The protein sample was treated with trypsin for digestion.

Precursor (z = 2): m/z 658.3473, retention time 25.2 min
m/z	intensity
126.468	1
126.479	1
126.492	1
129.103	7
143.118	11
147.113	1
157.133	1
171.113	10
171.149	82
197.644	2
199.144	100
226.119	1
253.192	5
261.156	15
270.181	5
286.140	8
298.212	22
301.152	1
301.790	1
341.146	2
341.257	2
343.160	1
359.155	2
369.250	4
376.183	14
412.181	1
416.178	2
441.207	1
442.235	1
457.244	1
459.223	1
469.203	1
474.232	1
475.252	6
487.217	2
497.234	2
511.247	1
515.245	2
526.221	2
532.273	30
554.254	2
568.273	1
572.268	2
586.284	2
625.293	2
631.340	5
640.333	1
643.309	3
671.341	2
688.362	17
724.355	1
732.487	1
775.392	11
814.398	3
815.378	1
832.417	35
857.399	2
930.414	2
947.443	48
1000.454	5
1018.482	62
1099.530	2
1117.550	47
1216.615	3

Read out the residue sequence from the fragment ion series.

In neutral form, the 2+ precursor at m/z 658.3473 has a mass of 1314.680 Da.

y series (read from the C-terminus; start 19.018, water plus a proton):
y1 147.113: +128.095 = K
y2 261.156: +114.043 = N
y3 376.183: +115.027 = D
y4 475.252: +99.069 = V
y5 532.273: +57.021 = G
y6 631.340: +99.067 = V
y7 688.362: +57.022 = G
y8 775.392: +87.030 = S
y9 832.417: +57.025 = G
y10 947.443: +115.026 = D
y11 1018.482: +71.039 = A
y12 1117.550: +99.068 = V
y13 1216.615: +99.065 = V
Spacing between the final y ion and MH+: 99.07 = V

The b series goes from the N-terminus, and its starting value is a proton (1.007):
b2 199.144: +198.137 = a mass that would fit V + V
b3 298.212: +99.068 = V
b4 369.250: +71.038 = A

VVVADGSGVGVDNK, calculated mass 1314.678 Da, is the peptide that was matched.

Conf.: firm
Peak identities: {"y1-H2O": 129.10, "int(VA-CO)": 143.12, "y1": 147.11, "int(VA)": 171.11, "a2": 171.15, "b2": 199.14, "y2": 261.16, "int(VVA)": 270.18, "int(VAD)": 286.14, "b3": 298.21, "int(GSGV)": 301.15, "a4": 341.26, "int(VADG)": 343.16, "y3-NH3": 359.16, "b4": 369.25, "y3": 376.18, "y4-H2O": 457.24, "y4": 475.25, "y5-NH3": 515.25, "y5": 532.27, "y6": 631.34, "y7-NH3": 671.34, "y7": 688.36, "y8": 775.39, "y9-H2O": 814.40, "y9": 832.42, "y10-NH3": 930.41, "y10": 947.44, "y11": 1018.48, "y12-H2O": 1099.53, "y12": 1117.55, "y13": 1216.62}